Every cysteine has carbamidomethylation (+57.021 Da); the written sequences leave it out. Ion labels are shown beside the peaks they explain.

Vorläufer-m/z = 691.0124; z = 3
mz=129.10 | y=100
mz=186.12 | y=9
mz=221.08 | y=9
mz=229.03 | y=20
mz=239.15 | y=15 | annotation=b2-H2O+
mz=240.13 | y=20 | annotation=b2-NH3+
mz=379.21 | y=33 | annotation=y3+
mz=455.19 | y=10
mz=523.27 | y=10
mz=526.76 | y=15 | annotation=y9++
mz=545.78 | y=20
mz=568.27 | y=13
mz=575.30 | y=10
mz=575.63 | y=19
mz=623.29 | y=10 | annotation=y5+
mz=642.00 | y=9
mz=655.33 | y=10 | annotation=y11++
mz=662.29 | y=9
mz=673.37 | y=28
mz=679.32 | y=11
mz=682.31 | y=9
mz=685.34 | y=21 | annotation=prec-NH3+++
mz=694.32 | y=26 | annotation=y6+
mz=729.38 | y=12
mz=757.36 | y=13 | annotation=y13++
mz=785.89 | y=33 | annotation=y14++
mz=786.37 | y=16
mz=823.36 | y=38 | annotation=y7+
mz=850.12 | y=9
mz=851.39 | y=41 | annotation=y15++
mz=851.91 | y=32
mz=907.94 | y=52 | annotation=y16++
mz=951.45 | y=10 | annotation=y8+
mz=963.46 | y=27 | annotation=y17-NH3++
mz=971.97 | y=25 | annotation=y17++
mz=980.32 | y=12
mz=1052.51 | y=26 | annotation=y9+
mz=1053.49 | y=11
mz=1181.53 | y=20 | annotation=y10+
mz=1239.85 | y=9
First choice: KQIMGGFKETKEAEDGFR
ID confidence: very strong, 99%
PTMs: none
Chemical formula: C90H143N25O29S
Mass error: -2.4 ppm
Explained intensity: 53%
Bonds covered: 13 of 17
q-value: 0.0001
Protein: Protein kinase C and casein kinase substrate in neurons protein 1 (PACSIN1, Q9BY11)
Residues: 123-140
Observed mass: 2070.015 Da

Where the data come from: Organism of origin: Homo sapiens. The proteins were cleaved with Lys-N. Which instrument and fragmentation? Orbitrap Eclipse and HCD.